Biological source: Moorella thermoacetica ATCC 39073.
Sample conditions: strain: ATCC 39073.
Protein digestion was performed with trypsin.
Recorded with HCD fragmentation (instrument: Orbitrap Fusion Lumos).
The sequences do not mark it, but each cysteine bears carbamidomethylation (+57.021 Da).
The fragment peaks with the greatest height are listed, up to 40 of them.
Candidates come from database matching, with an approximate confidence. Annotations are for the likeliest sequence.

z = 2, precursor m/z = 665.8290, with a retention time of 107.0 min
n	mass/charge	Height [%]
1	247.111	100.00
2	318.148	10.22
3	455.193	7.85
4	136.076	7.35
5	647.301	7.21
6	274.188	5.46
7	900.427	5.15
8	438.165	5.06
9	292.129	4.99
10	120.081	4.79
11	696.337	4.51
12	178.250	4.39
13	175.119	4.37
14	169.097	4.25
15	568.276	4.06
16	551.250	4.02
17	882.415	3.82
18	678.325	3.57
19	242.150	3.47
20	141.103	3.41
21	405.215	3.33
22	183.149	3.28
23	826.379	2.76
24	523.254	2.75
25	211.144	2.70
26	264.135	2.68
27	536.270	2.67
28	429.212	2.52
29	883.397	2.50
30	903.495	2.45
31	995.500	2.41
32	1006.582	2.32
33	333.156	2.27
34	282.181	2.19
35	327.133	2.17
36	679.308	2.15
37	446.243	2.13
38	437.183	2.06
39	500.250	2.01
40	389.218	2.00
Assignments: {"120.081": "imm. F", "136.076": "imm. Y", "141.103": "int(AP-CO)", "169.097": "int(AP)", "242.150": "int(LQ)", "247.111": "y2", "264.135": "a2", "282.181": "int(IAP)", "292.129": "b2", "318.148": "y3", "327.133": "int(YY)", "333.156": "int(QFG)", "389.218": "int(LQF)", "405.215": "int(YLQ)", "437.183": "b3-H2O", "438.165": "b3-NH3", "446.243": "int(LQFG)", "455.193": "b3", "551.250": "b4-NH3", "568.276": "b4", "678.325": "b5-H2O", "679.308": "b5-NH3", "696.337": "b5", "826.379": "b6-NH3", "882.415": "b7-H2O", "883.397": "b7-NH3", "900.427": "b7", "995.500": "b8-H2O"}
First choice: QYYLQFGIAPM
Estimated probability: 99%
Theoretical neutral mass: 1329.6427 Da
Precursor error: +0.5 ppm
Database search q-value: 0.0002
From protein: DsrC-like protein (Moth_1632, Q2RI05)
Residues: 55-65
Taxon: Moorella thermoacetica
Measured neutral mass: 1329.643 Da
Specificity: one end was not made by the enzyme